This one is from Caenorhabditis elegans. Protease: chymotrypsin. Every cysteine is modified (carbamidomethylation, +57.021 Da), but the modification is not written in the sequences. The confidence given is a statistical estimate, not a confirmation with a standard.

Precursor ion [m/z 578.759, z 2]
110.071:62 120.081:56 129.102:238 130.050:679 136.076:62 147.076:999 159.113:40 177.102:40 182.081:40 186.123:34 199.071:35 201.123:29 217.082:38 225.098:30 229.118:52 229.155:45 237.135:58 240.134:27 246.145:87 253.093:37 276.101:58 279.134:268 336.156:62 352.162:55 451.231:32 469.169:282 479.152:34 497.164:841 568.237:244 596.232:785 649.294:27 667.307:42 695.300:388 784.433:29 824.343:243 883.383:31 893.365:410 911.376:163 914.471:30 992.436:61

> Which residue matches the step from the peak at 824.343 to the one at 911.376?
The residue matching the gap of 87.033 is serine (S), residue mass 87.032.

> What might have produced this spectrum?
DEDHVVESVQ
Reliability: 0.99

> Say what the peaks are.
110.071 [H immonium]; 130.050 [y1-NH3]; 147.076 [y1]; 217.082 [a2]; 225.098 [int(DH-CO)]; 229.118 [y2-NH3]; 237.135 [int(HV)]; 246.145 [y2]; 253.093 [int(DH)]; 352.162 [int(DHV)]; 451.231 [int(DHVV)]; 469.169 [a4]; 479.152 [b4-H2O]; 497.164 [b4]; 568.237 [a5]; 596.232 [b5]; 667.307 [a6]; 695.300 [b6]; 824.343 [b7]; 883.383 [a8]; 893.365 [b8-H2O]; 911.376 [b8]; 992.436 [b9-H2O]

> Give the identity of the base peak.
That's y1 at m/z 147.076, in other words the last residue (Q), charge 1+.

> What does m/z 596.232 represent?
Assignment for m/z 596.232: b5, i.e. the first 5 residues (DEDHV), charge 1+.

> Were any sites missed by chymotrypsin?
There are none.

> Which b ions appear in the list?
b4, b5, b6, b7 and b8.